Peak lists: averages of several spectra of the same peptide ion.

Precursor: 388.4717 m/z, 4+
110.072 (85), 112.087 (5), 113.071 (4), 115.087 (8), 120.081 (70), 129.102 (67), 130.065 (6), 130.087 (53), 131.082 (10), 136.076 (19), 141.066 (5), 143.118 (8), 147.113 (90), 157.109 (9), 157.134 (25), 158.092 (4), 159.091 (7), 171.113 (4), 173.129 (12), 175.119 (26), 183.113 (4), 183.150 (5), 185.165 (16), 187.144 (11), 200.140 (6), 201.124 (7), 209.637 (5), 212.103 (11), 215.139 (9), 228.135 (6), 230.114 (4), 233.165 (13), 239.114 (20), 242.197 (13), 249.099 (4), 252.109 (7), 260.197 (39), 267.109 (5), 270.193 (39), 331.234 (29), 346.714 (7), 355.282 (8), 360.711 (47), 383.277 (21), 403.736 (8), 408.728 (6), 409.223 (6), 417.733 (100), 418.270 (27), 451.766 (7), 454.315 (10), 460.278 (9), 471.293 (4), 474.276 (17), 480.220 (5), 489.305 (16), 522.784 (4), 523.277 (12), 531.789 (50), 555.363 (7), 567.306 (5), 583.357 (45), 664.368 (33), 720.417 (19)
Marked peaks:
147.113: y1 +K
260.197: y2 +I
331.234: y3 +A
418.270: y4 +S
209.637: y4(2+)
489.305: y5 +A
270.193: b2 +RL
383.277: b3 +L
454.315: b4 +A
583.357: b5 +E
720.417: b6 +H
360.711: b6(2+)
417.733: b7(2+) +N
474.276: b8(2+) +L
531.789: b9(2+) +D
567.306: b10(2+) +A
129.102: y1-H2O
130.087: y1-NH3
201.124: y4-NH3(2+)
471.293: y5-H2O
408.728: b7-H2O(2+)
409.223: b7-NH3(2+)
522.784: b9-H2O(2+)
523.277: b9-NH3(2+)
242.197: a2
355.282: a3
555.363: a5
200.140: internal NL-CO
212.103: internal ASA-H2O
228.135: internal NL
230.114: internal ASA
239.114: internal EH-CO
249.099: internal EH-H2O
252.109: internal HN
267.109: internal EH
480.220: internal HNLD
110.072: Imm-H
112.087: Imm-R-NH3
Putative peptide: RLLAEHNLDASAIK (99%)
Molecular formula: C67H115N21O21; Monoisotopic mass: 1549.8576 Da; Matched intensity: 73%; Bonds covered: 12 of 13; From protein: Dihydrolipoyllysine-residue succinyltransferase component of 2-oxoglutarate dehydrogenase complex (sucB, P0AFG6); Residues: 120-133; Protein's organism: Escherichia coli

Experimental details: Material from Escherichia coli was analysed. The spectra were recorded with HCD fragmentation.